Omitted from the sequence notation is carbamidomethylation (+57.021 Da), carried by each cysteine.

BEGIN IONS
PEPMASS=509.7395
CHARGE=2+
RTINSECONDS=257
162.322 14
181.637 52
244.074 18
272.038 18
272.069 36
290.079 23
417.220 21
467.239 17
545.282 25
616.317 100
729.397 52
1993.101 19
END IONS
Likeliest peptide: ECIAQNQR (0.99)
Chemical formula: C39H67N15O15S; Calculated monoisotopic mass: 1017.4662 Da; Error: -1.7 ppm; Matched intensity: 65%; From protein: V-type proton ATPase subunit d (VMA6, P32366); Protein positions: 328-335; Organism: Saccharomyces cerevisiae; Neutral mass: 1017.464 Da; Residues whose order the peaks leave open: E1-C2, N6-R8
Fragment assignments: b2-H2O (272.07), b2 (290.08), y3 (417.22), y4 (545.28), y5 (616.32), y6 (729.40)

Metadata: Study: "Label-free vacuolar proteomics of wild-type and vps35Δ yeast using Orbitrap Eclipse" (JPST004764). The specimen is from Saccharomyces cerevisiae. The study asks which proteins, especially retromer cargoes, accumulate in the vacuole when the retromer subunit Vps35 is missing. Vacuoles were isolated from wild-type and vps35 deletion budding yeast grown to stationary phase and compared by label-free proteomics. Sample conditions: strain: BY4741; material: isolated vacuoles; genotype: vps35 deletion; time: stationary phase. The digesting enzyme was trypsin. Spectra from Orbitrap Eclipse, fragmentation method HCD.